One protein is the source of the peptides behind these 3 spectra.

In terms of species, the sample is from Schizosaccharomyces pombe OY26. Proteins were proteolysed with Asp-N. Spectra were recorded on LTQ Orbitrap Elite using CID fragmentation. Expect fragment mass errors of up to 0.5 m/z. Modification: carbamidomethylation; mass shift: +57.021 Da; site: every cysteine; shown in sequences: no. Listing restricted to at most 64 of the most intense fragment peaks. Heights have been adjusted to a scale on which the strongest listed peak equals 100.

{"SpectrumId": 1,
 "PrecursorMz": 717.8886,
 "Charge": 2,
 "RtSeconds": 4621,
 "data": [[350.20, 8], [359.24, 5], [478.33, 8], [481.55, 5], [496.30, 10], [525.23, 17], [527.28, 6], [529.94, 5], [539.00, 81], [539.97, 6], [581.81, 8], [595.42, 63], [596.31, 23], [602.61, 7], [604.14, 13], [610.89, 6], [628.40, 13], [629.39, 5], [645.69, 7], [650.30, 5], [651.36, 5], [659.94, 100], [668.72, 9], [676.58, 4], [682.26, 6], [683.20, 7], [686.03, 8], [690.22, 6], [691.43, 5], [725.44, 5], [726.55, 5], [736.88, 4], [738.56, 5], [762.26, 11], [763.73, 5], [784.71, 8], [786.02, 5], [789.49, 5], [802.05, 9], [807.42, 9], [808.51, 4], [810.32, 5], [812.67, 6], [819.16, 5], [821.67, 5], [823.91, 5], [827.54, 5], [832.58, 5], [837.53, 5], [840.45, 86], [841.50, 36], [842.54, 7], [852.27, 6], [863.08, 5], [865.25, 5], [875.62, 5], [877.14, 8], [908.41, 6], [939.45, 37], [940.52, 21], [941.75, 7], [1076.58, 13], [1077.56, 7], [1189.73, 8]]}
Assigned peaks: 359.24 -> y3, 478.33 -> y4-H2O, 496.30 -> y4, 527.28 -> b5, 539.00 -> b10^2, 595.42 -> y5, 596.31 -> y5 M+1, 628.40 -> b6, 629.39 -> b6 M+1, 725.44 -> b7, 789.49 -> y7-H2O, 807.42 -> y7, 808.51 -> y7 M+1, 840.45 -> b8, 841.50 -> b8 M+1, 908.41 -> y8, 939.45 -> b9, 940.52 -> b9 M+1, 1076.58 -> b10, 1077.56 -> b10 M+1, 1189.73 -> b11
Shortlist:
* DGRVVTPDVHLQV, 99%

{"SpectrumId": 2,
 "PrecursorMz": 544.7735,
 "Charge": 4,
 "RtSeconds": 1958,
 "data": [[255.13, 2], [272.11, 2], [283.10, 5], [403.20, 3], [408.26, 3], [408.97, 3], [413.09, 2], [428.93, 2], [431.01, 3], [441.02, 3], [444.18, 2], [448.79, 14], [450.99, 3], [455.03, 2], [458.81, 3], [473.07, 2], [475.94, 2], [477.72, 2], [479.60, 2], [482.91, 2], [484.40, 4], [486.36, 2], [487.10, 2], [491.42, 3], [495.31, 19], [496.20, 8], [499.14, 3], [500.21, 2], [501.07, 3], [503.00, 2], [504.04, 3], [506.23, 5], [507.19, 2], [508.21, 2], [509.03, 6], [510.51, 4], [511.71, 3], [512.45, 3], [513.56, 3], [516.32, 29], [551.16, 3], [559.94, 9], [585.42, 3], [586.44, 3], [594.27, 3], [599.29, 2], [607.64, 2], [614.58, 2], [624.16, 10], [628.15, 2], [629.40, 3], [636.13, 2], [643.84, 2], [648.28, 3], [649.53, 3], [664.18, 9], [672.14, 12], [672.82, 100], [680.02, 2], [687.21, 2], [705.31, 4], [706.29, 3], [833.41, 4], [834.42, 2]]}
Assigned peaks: 272.11 -> b2, 403.20 -> b3, 448.79 -> y11^3, 495.31 -> y8^2, 516.32 -> b4-H2O, 559.94 -> y9^2, 624.16 -> y10^2, 648.28 -> b5, 664.18 -> y11-NH3^2, 672.82 -> y11^2, 705.31 -> b6, 833.41 -> b7, 834.42 -> b7 M+1
Shortlist:
* DRMMNGKPKESRNQRSIE, 99%

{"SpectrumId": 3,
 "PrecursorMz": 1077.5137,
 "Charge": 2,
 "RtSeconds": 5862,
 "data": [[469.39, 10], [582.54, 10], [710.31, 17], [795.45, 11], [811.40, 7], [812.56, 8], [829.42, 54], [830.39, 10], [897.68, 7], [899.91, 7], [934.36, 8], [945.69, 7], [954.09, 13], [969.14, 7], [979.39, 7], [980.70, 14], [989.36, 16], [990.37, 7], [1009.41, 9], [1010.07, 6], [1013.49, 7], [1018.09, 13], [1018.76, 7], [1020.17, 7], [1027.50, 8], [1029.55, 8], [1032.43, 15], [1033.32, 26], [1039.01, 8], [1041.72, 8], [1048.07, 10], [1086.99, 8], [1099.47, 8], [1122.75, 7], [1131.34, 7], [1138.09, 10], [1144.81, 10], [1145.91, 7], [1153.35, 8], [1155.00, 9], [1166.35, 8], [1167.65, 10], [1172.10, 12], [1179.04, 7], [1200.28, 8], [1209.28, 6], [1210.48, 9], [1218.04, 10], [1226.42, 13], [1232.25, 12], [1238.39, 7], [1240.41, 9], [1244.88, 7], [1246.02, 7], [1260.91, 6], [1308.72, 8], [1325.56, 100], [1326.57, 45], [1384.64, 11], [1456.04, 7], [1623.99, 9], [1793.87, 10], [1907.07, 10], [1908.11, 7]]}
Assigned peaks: 811.40 -> y7-H2O, 829.42 -> y7, 830.39 -> y7 M+1, 954.09 -> b19^2 or y19-H2O^2, 1009.41 -> b11-H2O, 1018.09 -> b20^2, 1020.17 -> y20^2, 1027.50 -> b11, 1209.28 -> b13-NH3, 1226.42 -> b13, 1308.72 -> b14-NH3, 1325.56 -> b14, 1326.57 -> b14 M+1, 1384.64 -> y13, 1623.99 -> y16, 1793.87 -> b18, 1907.07 -> b19, 1908.11 -> b19 M+1
Shortlist:
* DNDDAPAAGEAKAVPEELLQT, 99%

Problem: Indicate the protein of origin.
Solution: Plasma membrane ATPase 1 (pma1, P09627).

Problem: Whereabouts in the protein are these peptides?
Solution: DNDDAPAAGEAKAVPEELLQT (60-80), DGRVVTPDVHLQV (211-223), DRMMNGKPKESRNQRSIE (884-901).

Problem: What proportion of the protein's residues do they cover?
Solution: Of the 919 residues in the protein, the peptides cover 52, or 6%.